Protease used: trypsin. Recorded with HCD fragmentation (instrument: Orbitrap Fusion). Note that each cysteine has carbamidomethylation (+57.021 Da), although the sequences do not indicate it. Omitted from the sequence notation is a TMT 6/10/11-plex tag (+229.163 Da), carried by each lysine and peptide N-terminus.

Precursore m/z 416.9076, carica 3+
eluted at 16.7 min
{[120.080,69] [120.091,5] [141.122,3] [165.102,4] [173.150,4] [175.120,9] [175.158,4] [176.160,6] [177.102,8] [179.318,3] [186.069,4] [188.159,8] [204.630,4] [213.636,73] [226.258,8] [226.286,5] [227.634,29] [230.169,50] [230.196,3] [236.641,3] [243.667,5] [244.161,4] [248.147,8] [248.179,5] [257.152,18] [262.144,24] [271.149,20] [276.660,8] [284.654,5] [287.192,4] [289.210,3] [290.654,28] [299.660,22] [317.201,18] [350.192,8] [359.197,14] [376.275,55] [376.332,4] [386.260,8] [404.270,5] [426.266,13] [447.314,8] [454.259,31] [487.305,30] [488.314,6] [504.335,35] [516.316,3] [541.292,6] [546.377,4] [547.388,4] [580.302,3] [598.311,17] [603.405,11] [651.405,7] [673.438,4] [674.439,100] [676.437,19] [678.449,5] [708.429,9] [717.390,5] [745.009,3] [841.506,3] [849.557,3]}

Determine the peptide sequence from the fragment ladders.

Precursor m/z 416.9076, charge 3+, neutral mass 1247.701 Da.

Take water plus a proton (19.018) as the start and read the y series from the C-terminus:
y1 376.275: +357.257 = K(+229.16)
y2 504.335: +128.060 = Q
y3 651.405: +147.070 = F
y4 708.429: +57.024 = G
Last y ion to MH+: 540.28 = an unresolved gap

b ions in order from the N-terminus, measured from a proton (1.007):
b1 317.201: +316.194 = S with the terminal +229.16
b2 454.259: +137.058 = H
b3 541.292: +87.033 = S
b4 598.311: +57.019 = G
From the last b ion up to MH+ less water: 632.39 = an unresolved gap

Peptide: SHSGFQK | calculated mass: 1247.703 Da.

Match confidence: 99%
Matched peaks: 120.080: Imm-F, 227.634: b2 2+, 230.169: tag ion, 262.144: b3-H2O 2+, 271.149: b3 2+, 289.210: a1, 290.654: b4-H2O 2+, 299.660: b4 2+, 317.201: b1, 376.275: y1, 426.266: a2, 454.259: b2, 487.305: y2-NH3, 504.335: y2, 541.292: b3, 580.302: b4-H2O, 598.311: b4, 651.405: y3, 708.429: y4